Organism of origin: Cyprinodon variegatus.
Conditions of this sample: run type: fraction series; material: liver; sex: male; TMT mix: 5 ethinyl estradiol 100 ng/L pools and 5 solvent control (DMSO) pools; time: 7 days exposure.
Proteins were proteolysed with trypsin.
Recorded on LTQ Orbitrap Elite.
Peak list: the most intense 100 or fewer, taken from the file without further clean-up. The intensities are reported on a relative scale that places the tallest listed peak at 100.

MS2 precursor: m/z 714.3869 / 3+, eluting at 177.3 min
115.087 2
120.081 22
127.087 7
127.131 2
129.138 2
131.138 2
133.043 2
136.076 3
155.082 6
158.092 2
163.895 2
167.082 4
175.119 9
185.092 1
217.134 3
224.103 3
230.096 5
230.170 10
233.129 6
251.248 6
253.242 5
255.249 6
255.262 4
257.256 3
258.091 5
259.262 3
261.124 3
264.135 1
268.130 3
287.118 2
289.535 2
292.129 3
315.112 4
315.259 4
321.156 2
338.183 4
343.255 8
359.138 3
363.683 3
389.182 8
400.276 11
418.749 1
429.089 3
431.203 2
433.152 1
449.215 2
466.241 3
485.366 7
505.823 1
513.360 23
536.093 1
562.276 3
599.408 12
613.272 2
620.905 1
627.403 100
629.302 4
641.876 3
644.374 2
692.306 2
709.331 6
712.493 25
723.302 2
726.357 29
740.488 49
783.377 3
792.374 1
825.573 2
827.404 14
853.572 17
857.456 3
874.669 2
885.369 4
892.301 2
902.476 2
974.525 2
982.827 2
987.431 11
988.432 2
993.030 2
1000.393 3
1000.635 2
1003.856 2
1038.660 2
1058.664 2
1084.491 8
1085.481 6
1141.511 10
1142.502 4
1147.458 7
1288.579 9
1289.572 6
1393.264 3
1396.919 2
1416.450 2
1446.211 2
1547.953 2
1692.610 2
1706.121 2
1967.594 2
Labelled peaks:
imm(F): 120.081
int. GP-CO: 127.087
reporter ion: 127.131
reporter ion: 129.138
reporter ion: 131.138
imm(C(cam)): 133.043
imm(Y): 136.076
int. GP: 155.082
y1-NH3: 158.092
y1: 175.119
int. PC(cam)-CO: 230.096
tag ion: 230.170
int. PY-CO: 233.129
int. PC(cam): 258.091
int. PY: 261.124
int. YQ-CO: 264.135
int. YQ: 292.129
int. GPC(cam): 315.112
a1: 315.259
y2-NH3: 321.156
y2: 338.183
b1: 343.255
int. PC(cam)T: 359.138
y5(2+): 363.683
int. PYQ: 389.182
b2: 400.276
y3-NH3: 449.215
y3: 466.241
a3: 485.366
b3: 513.360
a4: 599.408
b4: 627.403
y4: 629.302
y5-NH3: 709.331
a5: 712.493
y5: 726.357
b5: 740.488
a6: 825.573
y6: 827.404
b6: 853.572
y7: 987.431
y7+i: 988.432
b7: 1000.635
y8: 1084.491
y9: 1141.511
y10: 1288.579
y10+i: 1289.572
Candidate sequences:
  (tmt)-LGLNLLFGPC(cam)TPYQYR, 0.99
Formula: C97[13C]4H154N23[15N]O25S
Precursor mass error: +2.2 ppm
Explained intensity: 78%
Bond coverage: 15 of 15
Observed mass: 2140.139 Da